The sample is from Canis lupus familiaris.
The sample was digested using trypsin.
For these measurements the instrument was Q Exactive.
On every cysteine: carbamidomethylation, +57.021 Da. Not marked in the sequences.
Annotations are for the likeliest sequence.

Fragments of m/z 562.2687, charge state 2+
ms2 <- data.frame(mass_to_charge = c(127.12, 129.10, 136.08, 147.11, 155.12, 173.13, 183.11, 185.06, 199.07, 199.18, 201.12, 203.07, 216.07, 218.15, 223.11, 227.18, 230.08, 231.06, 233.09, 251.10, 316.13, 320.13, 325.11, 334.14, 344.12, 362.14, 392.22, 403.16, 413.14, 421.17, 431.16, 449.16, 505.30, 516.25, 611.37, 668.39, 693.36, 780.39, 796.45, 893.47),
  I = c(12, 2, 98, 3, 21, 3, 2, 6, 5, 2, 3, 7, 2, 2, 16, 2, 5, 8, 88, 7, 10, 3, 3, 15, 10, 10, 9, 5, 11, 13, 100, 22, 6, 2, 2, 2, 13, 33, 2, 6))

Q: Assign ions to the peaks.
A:
y1 +K: 147.11
y2 +A: 218.15
y4 +SS: 392.22
y5 +I: 505.30
y7 +GM: 693.36
y8 +S: 780.39
y9 +I: 893.47
b2 +DD: 231.06
y1-H2O: 129.10
y2-NH3: 201.12
a2: 203.07

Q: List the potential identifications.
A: DDISGMISSAK
Conf.: high

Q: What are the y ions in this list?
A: y1, y2, y4, y5, y7, y8 and y9.

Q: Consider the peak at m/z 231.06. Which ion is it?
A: The peak at m/z 231.06 is assigned to b2, which represents the first 2 residues (DD), charge 1+.